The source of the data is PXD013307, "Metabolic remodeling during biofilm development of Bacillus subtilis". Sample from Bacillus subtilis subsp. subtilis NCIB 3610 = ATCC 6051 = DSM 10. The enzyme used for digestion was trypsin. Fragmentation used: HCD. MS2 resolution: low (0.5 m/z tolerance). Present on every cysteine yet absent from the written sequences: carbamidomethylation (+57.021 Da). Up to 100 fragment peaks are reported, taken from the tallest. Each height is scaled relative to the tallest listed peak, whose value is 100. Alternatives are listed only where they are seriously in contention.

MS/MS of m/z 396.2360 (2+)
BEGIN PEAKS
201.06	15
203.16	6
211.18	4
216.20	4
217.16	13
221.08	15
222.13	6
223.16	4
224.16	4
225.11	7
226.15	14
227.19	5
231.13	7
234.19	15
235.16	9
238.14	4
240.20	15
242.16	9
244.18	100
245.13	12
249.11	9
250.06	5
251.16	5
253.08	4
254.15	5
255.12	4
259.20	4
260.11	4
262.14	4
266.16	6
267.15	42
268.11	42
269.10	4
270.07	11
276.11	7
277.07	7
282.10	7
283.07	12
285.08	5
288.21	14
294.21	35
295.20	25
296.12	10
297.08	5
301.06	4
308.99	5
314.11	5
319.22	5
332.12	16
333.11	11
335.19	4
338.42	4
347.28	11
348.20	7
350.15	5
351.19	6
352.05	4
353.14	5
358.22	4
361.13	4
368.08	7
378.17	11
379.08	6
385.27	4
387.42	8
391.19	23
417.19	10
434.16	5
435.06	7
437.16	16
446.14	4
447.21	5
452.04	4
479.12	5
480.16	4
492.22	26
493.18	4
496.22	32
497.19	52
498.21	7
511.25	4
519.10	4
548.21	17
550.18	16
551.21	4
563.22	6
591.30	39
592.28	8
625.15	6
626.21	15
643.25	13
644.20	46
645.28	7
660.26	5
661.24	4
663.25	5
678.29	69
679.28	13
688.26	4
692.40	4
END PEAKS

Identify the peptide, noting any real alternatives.
LSVTFPK (confident)

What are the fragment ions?
201.06 = b2; 226.15 = y2-18; 244.18 = y2; 282.10 = b3-18; 387.42 = prec-18^2; 391.19 = y3; 492.22 = y4; 493.18 = y4 iso1; 548.21 = b5; 591.30 = y5; 592.28 = y5 iso1; 678.29 = y6; 679.28 = y6 iso1

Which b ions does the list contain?
b2 and b5.